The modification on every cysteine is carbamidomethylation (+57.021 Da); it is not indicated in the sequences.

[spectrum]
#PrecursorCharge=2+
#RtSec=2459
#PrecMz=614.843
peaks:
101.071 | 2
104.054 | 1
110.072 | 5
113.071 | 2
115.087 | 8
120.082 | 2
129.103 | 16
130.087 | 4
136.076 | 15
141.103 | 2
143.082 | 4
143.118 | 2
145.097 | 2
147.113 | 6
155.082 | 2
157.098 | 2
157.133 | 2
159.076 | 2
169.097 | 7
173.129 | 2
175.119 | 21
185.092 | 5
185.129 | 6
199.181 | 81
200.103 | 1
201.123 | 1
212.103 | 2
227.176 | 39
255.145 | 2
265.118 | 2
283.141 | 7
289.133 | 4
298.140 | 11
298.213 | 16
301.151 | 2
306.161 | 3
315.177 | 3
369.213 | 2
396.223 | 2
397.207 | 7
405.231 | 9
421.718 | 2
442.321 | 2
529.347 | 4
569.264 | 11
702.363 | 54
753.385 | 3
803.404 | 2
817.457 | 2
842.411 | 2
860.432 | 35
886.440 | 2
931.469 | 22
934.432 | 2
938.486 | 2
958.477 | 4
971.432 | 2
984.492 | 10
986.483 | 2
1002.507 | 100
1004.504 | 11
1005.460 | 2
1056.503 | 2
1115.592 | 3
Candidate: IIAAGTPAEVMR
Reliability: 0.99
Mods: none
Molecular formula: C53H93N15O16S
Share of listed intensity explained: 76%
Bonds covered: 9 of 11
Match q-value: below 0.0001
Source protein: UvrABC system protein A (uvrA, A0A0B7GW84)
Neutral mass: 1227.671 Da
Residues whose order the peaks leave open: P7-E9
Annotation:
175.12 → y1
306.16 → y2
405.23 → y3
702.36 → y6
803.40 → y7
860.43 → y8
931.47 → y9
1002.51 → y10
1115.59 → y11
227.18 → b2
298.21 → b3
289.13 → y2-NH3
421.72 → y8-H2O 2+
984.49 → y10-H2O
199.18 → a2
115.09 → internal AA-CO
141.10 → internal PA-CO
143.08 → internal AA
157.13 → internal IA-CO
159.08 → internal GT
169.10 → internal PA
185.13 → internal IA
200.10 → internal AAG
298.14 → internal PAE
301.15 → internal AAGT
397.21 → internal PAEV
104.05 → imm(M)
Looks chimeric with: GVYAREEEATTAVGDGVAIPHCR, charge 4, m/z 615.30; its peaks: b2 157.10, y4 569.26, y6 753.39, b8 934.43, b9 1005.46

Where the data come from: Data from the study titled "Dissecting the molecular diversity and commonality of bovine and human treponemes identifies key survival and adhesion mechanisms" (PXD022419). Sample details: material: cell pellet. Cleavage enzyme: trypsin. These spectra were measured on Q Exactive.